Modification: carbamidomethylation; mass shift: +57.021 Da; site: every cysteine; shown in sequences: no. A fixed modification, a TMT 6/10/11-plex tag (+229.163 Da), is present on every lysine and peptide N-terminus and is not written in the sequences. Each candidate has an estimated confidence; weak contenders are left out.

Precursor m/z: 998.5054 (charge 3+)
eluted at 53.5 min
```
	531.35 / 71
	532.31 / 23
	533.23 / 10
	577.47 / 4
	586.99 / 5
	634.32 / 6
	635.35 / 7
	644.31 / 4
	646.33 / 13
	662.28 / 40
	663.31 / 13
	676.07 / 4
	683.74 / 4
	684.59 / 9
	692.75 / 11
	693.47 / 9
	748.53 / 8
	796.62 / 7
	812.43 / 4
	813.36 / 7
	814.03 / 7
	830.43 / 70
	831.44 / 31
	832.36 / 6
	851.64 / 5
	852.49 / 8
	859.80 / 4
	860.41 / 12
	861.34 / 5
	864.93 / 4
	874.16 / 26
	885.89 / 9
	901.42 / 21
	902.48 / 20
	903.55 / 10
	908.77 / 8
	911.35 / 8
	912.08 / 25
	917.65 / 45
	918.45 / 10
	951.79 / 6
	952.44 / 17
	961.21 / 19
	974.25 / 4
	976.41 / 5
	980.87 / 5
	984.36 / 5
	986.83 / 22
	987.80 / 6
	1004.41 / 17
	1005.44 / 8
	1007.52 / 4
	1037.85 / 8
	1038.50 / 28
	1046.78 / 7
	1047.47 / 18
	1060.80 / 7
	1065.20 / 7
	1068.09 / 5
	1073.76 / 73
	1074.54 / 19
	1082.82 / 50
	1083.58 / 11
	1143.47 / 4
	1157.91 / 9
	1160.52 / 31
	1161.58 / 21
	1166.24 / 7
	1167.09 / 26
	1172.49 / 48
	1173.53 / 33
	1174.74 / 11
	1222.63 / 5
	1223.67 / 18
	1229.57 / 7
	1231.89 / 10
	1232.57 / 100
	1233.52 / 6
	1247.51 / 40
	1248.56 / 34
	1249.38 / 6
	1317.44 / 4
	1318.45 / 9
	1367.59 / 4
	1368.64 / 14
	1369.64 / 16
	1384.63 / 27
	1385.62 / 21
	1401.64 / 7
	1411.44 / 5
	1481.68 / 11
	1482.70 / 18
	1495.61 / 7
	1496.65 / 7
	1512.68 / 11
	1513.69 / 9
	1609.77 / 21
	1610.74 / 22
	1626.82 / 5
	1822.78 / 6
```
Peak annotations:
- 531.35: y5
- 646.33: y6
- 830.43: y8
- 901.42: y9
- 1160.52: y12
- 1247.51: y13
- 1384.63: y14
- 692.75: y14++
- 1512.68: y15
- 911.35: y18++
- 1167.09: y24++
- 1318.45: y27++
- 662.28: b4
- 860.41: b6
- 1004.41: b8
- 1172.49: b10
- 1368.64: b12
- 1481.68: b13
- 1609.77: b14
- 874.16: b15++
- 917.65: b16++
- 961.21: b17++
- 1047.47: b19++
- 1082.82: b20++
- 1232.57: b23++
- 812.43: y8-H2O
- 984.36: y10-H2O
- 1143.47: y12-NH3
- 1229.57: y13-H2O
- 1367.59: y14-NH3
- 644.31: b4-H2O
- 864.93: b15-H2O++
- 634.32: a4
- 976.41: a8
- 952.44: b17-NH3++ or b17-H2O++
- 532.31: y5 isotope
- 663.31: b4 isotope
- 831.44: y8 isotope
- 861.34: b6 isotope
- 1005.44: b8 isotope
- 1161.58: y12 isotope
- 1173.53: b10 isotope
- 1248.56: y13 isotope
- 1385.62: y14 isotope
- 1513.69: y15 isotope
- 1610.74: b14 isotope
Putative peptide: ESSEPTGSPAPVIQHSSATAPSN[Deamidated]GLSVR, probability 95%
Formula: C123[13C]4H206N35[15N]O47
Calculated mass: 2992.4941 Da
Precursor mass error: +0.1 ppm
Bonds covered: 15 of 27

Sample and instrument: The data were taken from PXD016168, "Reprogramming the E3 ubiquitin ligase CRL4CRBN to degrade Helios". Organism(s): Homo sapiens. Experimental condition: run type: fraction series; strain: Jurkat; material: cells; health: T-cell acute lymphoblastic leukemia cell line; time: 4 hours; tmt channels: vehicle (DMSO) x3, ALV1 1 µM, ALV2 1 µM; fraction: 5. Peptides were produced with trypsin as the protease. Note that the data were acquired on Orbitrap Fusion Lumos with CID fragmentation. Low-resolution MS/MS; allow 0.5 m/z on fragment masses.